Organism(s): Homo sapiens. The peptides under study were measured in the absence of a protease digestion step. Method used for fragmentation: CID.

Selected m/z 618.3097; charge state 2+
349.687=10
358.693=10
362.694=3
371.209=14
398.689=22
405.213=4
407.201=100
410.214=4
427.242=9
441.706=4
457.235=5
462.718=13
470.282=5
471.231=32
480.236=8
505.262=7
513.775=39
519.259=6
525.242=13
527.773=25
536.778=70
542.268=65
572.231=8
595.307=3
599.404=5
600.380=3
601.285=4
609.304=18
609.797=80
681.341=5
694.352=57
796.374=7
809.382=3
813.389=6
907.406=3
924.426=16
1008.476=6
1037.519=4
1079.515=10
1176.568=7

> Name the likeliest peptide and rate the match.
RAAQDRDQIY
Estimated confidence: 99%

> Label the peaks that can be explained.
349.687 [b(6)++], 398.689 [b(7)-NH3++], 405.213 [y(3)-H2O+], 407.201 [b(7)++], 410.214 [b(4)-NH3+], 427.242 [b(4)+], 462.718 [b(8)-NH3++], 471.231 [b(8)++], 519.259 [b(9)-NH3++], 525.242 [b(5)-NH3+], 527.773 [b(9)++], 542.268 [b(5)+], 609.304 [parent-H2O++], 609.797 [parent-NH3++], 681.341 [b(6)-NH3+], 694.352 [y(5)+], 796.374 [b(7)-NH3+], 809.382 [y(6)+], 813.389 [b(7)+], 924.426 [b(8)-NH3+], 1008.476 [y(8)+], 1037.519 [b(9)-NH3+], 1079.515 [y(9)+]

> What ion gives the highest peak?
Identity of m/z 407.201: b(7)++ - the first 7 residues (RAAQDRD), charge 2+.

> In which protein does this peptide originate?
Transformer-2 protein homolog beta (TRA2B, P62995), residues 251 to 260.

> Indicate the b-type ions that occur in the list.
b4, b5, b6, b7, b8 and b9.

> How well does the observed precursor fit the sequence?
From the calculated m/z, 618.3100, an error of -0.5 ppm follows.